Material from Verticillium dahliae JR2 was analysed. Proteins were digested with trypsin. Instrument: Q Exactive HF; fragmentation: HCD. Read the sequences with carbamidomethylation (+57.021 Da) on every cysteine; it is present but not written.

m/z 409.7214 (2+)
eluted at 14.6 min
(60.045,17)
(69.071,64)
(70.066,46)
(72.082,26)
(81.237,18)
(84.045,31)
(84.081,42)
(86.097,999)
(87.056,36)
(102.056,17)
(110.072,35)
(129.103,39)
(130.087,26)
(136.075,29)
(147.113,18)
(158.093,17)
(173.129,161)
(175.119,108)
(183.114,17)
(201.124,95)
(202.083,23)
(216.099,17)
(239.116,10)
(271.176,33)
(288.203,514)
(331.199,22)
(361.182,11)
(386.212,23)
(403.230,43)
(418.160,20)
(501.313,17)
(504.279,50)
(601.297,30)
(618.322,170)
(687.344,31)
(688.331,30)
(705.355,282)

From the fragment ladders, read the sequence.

The neutral mass of the precursor (m/z 409.7214, 2+) is 817.428 Da.

We read the y series from the C-terminus, starting from water plus a proton (19.018):
y1 175.119: +156.101 = R
y2 288.203: +113.084 = L/I
y3 403.230: +115.027 = D
y4 504.279: +101.049 = T
y5 618.322: +114.043 = N
y6 705.355: +87.033 = S
MH+ - last y ion: 113.08 = L/I

The spectrum matches ISNTDLR, whose calculated mass is 817.429 Da. The steps do not tell L from I, so the letters chosen there are not shown by the ladders.

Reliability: secure, 99%
Fragment assignments: 86.097 is imm(L/I), 288.203 is y2, 705.355 is y6, 618.322 is y5, 173.129 is a2, 175.119 is y1, 201.124 is b2, 504.279 is y4, 403.230 is y3, 87.056 is imm(N), 271.176 is y2-17, 687.344 is y6-18, 601.297 is y5-17, 688.331 is y6-17, 202.083 is internal SN, 418.160 is internal SNTD, 158.093 is y1-17, 216.099 is internal NT, 183.114 is b2-18, 60.045 is imm(S)